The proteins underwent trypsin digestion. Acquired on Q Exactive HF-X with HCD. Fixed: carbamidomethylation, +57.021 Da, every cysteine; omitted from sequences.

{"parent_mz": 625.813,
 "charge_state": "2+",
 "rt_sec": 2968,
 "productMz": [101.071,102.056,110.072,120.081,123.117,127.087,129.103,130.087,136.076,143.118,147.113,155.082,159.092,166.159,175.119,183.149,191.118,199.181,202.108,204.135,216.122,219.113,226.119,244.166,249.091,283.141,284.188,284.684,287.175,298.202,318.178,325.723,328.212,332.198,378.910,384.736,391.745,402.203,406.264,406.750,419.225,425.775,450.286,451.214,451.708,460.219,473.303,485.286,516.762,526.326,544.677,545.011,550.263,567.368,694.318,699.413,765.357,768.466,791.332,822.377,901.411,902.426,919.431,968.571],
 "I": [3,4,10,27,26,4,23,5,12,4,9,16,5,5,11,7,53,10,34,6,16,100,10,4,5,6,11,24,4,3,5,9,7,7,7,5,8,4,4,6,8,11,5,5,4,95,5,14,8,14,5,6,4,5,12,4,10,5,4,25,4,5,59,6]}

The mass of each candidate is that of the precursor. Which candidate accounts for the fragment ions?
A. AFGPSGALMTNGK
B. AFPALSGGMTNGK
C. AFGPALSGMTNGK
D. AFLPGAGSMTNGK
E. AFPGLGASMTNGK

Choose D, AFLPGAGSMTNGK.

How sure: very strong, 99%
Peak assignments:
120.081 → immonium F
127.087 → internal PG-CO
129.103 → y1-H2O
130.087 → y1-NH3
147.113 → y1
155.082 → internal PG
191.118 → a2
204.135 → y2
219.113 → b2
226.119 → internal PGA
283.141 → internal PGAG
318.178 → y3
332.198 → b3
402.203 → y4-NH3
419.225 → y4
451.214 → y10-H2O^2
451.708 → y10-NH3^2
460.219 → y10^2
516.762 → y11^2
550.263 → y5
694.318 → y7
765.357 → y8
822.377 → y9
919.431 → y10